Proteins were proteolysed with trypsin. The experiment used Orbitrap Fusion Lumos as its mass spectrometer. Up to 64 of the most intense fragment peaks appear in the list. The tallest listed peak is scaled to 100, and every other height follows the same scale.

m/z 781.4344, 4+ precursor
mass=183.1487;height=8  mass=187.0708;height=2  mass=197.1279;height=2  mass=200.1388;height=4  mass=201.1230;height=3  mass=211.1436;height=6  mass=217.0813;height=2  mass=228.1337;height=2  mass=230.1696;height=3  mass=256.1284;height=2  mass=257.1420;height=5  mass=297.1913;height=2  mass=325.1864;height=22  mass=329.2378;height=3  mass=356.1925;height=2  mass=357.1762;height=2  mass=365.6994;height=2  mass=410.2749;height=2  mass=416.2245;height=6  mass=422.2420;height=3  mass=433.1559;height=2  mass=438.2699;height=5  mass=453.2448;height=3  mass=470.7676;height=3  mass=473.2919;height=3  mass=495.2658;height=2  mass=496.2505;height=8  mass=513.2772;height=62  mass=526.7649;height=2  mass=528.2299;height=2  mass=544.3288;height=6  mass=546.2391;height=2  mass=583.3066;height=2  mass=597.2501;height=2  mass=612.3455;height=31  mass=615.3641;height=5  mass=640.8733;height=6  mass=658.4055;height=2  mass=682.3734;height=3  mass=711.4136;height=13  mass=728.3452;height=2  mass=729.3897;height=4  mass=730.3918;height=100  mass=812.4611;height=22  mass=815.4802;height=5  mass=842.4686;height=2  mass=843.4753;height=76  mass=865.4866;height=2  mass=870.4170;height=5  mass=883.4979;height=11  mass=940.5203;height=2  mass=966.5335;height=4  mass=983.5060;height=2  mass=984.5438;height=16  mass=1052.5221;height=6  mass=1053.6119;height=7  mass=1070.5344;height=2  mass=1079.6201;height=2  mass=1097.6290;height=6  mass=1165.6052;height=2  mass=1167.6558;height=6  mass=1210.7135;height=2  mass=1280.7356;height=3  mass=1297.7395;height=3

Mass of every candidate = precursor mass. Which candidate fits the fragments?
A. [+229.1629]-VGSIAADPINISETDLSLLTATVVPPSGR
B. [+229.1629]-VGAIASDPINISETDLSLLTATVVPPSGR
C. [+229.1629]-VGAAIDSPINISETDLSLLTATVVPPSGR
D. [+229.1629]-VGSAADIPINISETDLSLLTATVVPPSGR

Pick D, [+229.1629]-VGSAADIPINISETDLSLLTATVVPPSGR. Tally of matched b and y ions: 18 for A, 17 for B, 17 for C and 21 for D.

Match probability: 99%
Marked peaks: int(IP-CO) = 183.1487, int(AD) = 187.0708, int(VP) = 197.1279, int(IN-CO) = 200.1388, int(IS) = 201.1230, int(IP) = 211.1436, int(SE) = 217.0813, int(IN) = 228.1337, intact tag = 230.1696, y(5)^2 = 257.1420, int(PIN) = 325.1864, b(1) = 329.2378, y(4) = 416.2245, int(SETD) = 433.1559, int(IPIN) = 438.2699, b(3) = 473.2919, y(5)-H2O = 495.2658, y(5)-NH3 = 496.2505, y(5) = 513.2772, b(4) = 544.3288, y(6) = 612.3455, b(5) = 615.3641, y(7) = 711.4136, b(6) = 730.3918, y(8) = 812.4611, a(7) = 815.4802, b(7) = 843.4753, y(9)-H2O = 865.4866, y(9) = 883.4979, b(8) = 940.5203, y(10)-H2O = 966.5335, y(10) = 984.5438, b(9) = 1053.6119, y(11)-H2O = 1079.6201, y(11) = 1097.6290, b(10) = 1167.6558, y(12) = 1210.7135, b(11) = 1280.7356, y(13) = 1297.7395